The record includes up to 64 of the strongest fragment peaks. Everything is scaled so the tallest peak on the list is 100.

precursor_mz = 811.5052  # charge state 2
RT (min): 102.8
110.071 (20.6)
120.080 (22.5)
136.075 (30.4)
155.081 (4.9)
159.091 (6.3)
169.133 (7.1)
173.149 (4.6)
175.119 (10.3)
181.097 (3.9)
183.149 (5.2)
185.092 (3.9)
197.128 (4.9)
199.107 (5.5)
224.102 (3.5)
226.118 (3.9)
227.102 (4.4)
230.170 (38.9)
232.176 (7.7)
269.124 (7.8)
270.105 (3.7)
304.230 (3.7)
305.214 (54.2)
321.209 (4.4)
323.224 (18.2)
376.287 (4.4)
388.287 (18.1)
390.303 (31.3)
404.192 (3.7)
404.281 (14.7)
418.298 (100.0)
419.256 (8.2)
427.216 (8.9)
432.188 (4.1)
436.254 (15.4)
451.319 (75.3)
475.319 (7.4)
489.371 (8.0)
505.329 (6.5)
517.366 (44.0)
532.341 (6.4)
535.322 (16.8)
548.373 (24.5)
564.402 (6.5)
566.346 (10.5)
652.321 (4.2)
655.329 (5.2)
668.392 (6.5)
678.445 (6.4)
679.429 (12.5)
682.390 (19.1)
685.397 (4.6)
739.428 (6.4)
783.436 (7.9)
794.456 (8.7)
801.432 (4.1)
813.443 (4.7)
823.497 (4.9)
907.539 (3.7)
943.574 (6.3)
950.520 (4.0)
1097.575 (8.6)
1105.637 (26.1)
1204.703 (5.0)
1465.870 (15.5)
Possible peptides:
1) (+304.21)-LVPTLDLDK(+304.21) (99%)
Calculated mass: 1620.9948 Da
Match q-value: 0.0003
Protein match: Ubiquitin-like modifier-activating enzyme ATG7 (Atg7, Q9D906)
Position in protein: 340-348
Observed mass: 1620.996 Da
Stretches of unproven order: P3-T4
Peaks accounted for:
451.32	y1
566.35	y2
679.43	y3
794.46	y4
907.54	y5
1105.64	y7
1204.70	y8
418.30	b1
517.37	b2
943.57	b6
390.30	a1
489.37	a2
427.22	internal PTLD
655.33	internal PTLDLD
305.21	cleaved tag

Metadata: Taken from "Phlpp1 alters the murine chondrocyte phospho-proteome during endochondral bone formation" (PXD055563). The analysed material came from Mus musculus. Recorded for this sample: material: chondrocytes; extract: total protein (unenriched); fraction: 01. Digestion: trypsin. Instrument for these spectra: Orbitrap Fusion Lumos.